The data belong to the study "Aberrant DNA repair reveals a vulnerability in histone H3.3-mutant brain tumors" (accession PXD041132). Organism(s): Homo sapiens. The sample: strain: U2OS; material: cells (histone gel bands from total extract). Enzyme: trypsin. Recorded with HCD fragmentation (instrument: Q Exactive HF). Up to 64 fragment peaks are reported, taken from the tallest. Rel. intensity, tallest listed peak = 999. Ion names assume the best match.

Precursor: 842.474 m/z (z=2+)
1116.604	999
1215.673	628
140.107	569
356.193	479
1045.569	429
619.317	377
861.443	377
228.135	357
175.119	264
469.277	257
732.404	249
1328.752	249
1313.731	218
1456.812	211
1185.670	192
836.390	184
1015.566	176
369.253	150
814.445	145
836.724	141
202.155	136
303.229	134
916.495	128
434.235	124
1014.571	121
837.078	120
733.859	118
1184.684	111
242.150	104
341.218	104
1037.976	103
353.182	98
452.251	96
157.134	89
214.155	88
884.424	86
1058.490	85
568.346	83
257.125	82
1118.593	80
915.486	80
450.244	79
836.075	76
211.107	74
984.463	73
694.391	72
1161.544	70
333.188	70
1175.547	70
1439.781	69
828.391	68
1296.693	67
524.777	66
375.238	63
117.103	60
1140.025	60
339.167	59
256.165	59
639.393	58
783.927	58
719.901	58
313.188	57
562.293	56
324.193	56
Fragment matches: 1116.604 y10, 1215.673 y11, 356.193 b3, 1045.569 y9, 619.317 y6, 861.443 y8, 228.135 b2, 175.119 y1, 469.277 b4, 732.404 y7, 1328.752 y12, 1456.812 y13, 434.235 y4, 242.150 internal-QL, 341.218 internal-QLV, 452.251 b4-17, 214.155 internal-QL-28, 568.346 b5, 257.125 internal-QQ, 211.107 b2-17, 333.188 y3, 1439.781 y13-17, 339.167 b3-17, 256.165 internal-AK(prop), 783.927 y14-18^2, 719.901 y13-18^2, 562.293 y5
Call: VQQLVAK(prop)ELGQTGTR
Conf.: 90%
Modified residues: propionylation on K7
Molecular formula: C72H126N22O24
Matched intensity: 59%
Bonds covered: 12 of 14
Residues the ladder does not order: V1-Q2, G13-T14